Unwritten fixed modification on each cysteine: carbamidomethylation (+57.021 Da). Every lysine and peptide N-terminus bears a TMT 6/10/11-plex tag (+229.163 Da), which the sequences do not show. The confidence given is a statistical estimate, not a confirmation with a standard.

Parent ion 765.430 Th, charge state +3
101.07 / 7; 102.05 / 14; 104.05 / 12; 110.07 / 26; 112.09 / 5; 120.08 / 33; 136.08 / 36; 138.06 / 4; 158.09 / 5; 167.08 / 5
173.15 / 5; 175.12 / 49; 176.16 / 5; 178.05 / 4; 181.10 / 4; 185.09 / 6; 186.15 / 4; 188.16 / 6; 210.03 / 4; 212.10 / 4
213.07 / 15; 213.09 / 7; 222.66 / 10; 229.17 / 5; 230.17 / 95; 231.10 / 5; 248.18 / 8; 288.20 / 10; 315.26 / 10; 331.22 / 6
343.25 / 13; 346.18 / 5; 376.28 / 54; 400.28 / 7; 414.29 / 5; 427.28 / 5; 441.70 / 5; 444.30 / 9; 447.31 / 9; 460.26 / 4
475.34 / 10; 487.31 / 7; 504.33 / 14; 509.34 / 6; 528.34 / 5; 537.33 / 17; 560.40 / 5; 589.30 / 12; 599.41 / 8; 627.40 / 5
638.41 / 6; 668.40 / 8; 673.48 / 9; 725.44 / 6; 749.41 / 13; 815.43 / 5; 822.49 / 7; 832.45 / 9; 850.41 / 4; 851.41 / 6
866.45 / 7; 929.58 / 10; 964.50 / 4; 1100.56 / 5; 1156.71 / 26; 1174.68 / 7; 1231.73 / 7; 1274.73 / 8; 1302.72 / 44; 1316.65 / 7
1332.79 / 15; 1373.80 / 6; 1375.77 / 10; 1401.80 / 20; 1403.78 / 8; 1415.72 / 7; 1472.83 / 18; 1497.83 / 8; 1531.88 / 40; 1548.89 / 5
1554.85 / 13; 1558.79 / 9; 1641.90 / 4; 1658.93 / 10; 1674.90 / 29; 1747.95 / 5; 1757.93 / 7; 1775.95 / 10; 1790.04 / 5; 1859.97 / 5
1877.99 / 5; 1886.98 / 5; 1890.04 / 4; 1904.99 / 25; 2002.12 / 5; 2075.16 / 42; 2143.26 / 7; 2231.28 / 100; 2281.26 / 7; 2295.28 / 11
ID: LANVM(ox)MGPYRQDLLAK
Chance of being right: 55%
Other contenders: LANVMM(ox)GPYRQDLLAK (35%)
The fragments leave the site open.
From protein: Vinculin (VCL, P18206) | Location: 529-544 | Measured neutral mass: 2293.268 Da
Annotation for the first candidate: 230.17: intact tag, 376.28: y1, 136.08: immonium Y, 1332.79: y9, 343.25: b1, 104.05: immonium M, 315.26: a1, 447.31: y2, 673.48: y4, 599.41: a4, 101.07: immonium Q, 414.29: b2, 528.34: b3, 627.40: b4, 560.40: y3, 112.09: immonium R-NH3

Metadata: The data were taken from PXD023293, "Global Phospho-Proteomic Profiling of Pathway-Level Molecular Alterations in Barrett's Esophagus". Source organism: Homo sapiens. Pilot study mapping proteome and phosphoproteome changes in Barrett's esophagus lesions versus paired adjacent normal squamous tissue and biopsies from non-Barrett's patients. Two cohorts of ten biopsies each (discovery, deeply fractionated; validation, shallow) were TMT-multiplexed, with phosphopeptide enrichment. Experimental condition: material: esophageal biopsy; multiplexed: Barrett's esophagus, paired adjacent normal and non-Barrett's control biopsies. Peptides were generated by digestion with trypsin. Data were collected on Q Exactive HF-X. Multiply charged fragments may be listed at their singly charged m/z, since the data were charge-deconvoluted.